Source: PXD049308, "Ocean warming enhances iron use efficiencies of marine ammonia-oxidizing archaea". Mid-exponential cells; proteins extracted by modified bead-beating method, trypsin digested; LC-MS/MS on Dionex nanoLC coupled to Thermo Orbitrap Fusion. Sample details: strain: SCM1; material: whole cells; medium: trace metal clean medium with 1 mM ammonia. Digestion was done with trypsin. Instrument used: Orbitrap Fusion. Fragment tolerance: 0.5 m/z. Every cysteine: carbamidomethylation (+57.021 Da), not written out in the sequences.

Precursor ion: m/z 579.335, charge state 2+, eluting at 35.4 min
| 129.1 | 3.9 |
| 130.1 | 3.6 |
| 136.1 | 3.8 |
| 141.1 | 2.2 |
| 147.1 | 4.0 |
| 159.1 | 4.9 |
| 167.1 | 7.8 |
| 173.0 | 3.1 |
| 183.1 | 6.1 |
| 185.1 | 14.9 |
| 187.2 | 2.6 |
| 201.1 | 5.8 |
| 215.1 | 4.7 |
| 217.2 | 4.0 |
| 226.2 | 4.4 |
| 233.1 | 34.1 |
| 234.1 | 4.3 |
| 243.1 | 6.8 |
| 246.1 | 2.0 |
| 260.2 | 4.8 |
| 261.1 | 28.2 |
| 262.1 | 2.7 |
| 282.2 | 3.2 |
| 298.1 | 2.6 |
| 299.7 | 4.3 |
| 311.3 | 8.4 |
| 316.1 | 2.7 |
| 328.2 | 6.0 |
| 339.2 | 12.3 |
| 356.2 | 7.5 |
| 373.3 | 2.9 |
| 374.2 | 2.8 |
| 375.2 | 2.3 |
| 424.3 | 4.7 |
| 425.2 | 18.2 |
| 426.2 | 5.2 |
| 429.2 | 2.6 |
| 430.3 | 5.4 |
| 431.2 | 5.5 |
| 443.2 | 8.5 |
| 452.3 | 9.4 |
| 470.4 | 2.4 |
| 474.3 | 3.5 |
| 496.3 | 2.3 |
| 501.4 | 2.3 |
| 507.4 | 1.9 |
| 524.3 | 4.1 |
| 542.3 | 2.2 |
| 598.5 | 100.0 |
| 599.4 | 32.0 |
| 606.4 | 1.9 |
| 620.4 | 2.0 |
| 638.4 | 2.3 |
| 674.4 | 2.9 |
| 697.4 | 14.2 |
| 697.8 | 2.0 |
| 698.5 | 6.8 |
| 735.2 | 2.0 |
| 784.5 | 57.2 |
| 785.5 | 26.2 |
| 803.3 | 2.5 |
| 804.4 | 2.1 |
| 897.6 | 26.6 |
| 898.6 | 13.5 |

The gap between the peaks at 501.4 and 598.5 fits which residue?
For a gap of 97.1, the match is proline (P), with residue mass 97.1.

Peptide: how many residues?
Length: 11 residues.

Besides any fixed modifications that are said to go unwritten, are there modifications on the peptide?
Modifications to report: none.

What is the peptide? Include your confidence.
  EMISVPAGLLK, confident, 99%

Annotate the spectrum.
147.1 = y1 | 260.2 = y2 | 373.3 = y3 | 430.3 = y4 | 501.4 = y5 | 598.5 = y6 | 299.7 = y6 2+ | 697.4 = y7 | 784.5 = y8 | 897.6 = y9 | 261.1 = b2 | 243.1 = b2-H2O | 356.2 = b3-H2O | 443.2 = b4-H2O | 542.3 = b5-H2O | 233.1 = a2 | 599.4 = y6 iso1 | 785.5 = y8 iso1 | 898.6 = y9 iso1

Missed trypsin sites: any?
Missed cleavages: none.

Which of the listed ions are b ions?
b2.

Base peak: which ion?
The peak at m/z 598.5 comes from y6, that is, the last 6 residues (PAGLLK), charge 1+.